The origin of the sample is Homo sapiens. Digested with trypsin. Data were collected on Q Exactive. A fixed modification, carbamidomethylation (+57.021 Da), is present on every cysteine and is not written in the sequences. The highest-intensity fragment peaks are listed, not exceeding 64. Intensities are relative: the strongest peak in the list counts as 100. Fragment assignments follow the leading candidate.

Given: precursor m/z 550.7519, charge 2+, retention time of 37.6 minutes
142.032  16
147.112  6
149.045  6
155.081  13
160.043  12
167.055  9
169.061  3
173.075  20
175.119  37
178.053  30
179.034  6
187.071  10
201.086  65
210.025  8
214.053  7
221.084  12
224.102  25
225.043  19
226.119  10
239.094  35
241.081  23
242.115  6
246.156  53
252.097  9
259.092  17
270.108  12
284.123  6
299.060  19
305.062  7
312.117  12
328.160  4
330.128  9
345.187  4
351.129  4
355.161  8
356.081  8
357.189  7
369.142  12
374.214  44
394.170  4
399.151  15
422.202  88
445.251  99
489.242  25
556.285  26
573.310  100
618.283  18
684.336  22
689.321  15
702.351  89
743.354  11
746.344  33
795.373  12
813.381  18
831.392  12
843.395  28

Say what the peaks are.
y5+ at 573.310 | y4+ at 445.251 | y6+ at 702.351 | internal-AE at 201.086 | y2+ at 246.156 | y3+ at 374.214 | y1+ at 175.119 | y5-NH3+ at 556.285 | internal-EE-H2O at 241.081 | y6-H2O+ at 684.336 | y7-H2O+ at 813.381 | internal-EE at 259.092 | b4+ at 399.151 | internal-AEE-H2O at 312.117 | b3+ at 270.108 | y7+ at 831.392 | b3-H2O+ at 252.097 | internal-AEE at 330.128 | y3-NH3+ at 357.189 | a3+ at 242.115 | internal-QAQ at 328.160

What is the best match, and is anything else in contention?
(-17.03)-QSAEEQAQAR, confident, 99%